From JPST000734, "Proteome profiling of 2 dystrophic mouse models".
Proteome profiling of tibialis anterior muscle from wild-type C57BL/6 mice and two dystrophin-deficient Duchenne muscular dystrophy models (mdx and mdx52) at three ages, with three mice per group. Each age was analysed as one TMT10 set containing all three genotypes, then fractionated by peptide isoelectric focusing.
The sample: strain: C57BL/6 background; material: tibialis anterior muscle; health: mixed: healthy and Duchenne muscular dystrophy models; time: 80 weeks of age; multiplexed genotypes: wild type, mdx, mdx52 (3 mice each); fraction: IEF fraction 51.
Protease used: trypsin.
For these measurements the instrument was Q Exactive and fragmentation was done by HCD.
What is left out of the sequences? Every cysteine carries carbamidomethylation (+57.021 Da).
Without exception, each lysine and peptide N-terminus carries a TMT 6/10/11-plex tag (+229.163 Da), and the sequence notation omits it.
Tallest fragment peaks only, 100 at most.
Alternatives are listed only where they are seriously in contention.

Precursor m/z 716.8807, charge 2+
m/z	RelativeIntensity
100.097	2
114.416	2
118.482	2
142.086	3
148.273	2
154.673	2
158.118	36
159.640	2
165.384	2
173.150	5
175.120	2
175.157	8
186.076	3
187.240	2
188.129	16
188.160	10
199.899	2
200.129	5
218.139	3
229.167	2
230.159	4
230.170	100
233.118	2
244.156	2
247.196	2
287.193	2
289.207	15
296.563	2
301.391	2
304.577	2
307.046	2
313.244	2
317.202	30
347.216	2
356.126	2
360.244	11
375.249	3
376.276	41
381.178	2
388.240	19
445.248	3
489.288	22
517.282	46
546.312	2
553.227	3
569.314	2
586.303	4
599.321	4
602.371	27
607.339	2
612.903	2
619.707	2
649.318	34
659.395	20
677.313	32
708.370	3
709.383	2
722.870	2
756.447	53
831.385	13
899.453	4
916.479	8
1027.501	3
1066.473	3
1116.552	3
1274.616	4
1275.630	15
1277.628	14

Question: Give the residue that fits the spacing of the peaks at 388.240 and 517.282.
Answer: They sit 129.042 apart, and that matches glutamate (E) (residue mass 129.043).

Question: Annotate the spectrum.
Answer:
376.276	y1 +K
602.371	y3 +PE
659.395	y4 +G
756.447	y5 +P
916.479	y6 +C
1116.552	y8 +AE
317.202	b1 +S
388.240	b2 +A
517.282	b3 +E
677.313	b4 +C
831.385	b6 +PG
899.453	y6-NH3
1027.501	y7-H2O
289.207	a1
360.244	a2
489.288	a3
649.318	a4
708.370	precursor-NH3^2
381.178	internal-PGPE
230.170	whole tag

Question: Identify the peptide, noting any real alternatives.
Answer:
1) SAECPGPEK (prob. 99%)

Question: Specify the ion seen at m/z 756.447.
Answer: The m/z 756.447 peak is y5, meaning the last 5 residues (PGPEK), charge 1+.

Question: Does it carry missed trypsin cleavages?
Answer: None.

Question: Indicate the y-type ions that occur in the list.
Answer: y1, y3, y4, y5, y6 and y8.

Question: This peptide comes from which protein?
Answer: Fetuin-B (Fetub, Q9QXC1), residues 371 to 379.